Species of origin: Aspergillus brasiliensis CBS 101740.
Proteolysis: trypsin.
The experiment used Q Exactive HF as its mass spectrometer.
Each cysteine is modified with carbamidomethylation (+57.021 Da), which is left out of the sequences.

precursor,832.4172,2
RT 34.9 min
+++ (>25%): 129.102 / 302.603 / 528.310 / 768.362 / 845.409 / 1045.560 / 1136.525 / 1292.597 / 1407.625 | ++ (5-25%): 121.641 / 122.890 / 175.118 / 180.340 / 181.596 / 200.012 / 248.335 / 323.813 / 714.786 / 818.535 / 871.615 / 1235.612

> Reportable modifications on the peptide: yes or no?
No modifications to list.

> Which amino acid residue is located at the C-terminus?
R, arginine.

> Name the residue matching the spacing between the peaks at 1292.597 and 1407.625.
Difference 115.028, in line with aspartate (D) (residue mass 115.027).

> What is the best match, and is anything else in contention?
- KKDGVYQFYSLCR (prob. 99%)

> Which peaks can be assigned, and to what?
y1	175.12
b5	528.31
y12++	768.36
y6	845.41
y8	1136.53
y10	1292.60
y11	1407.63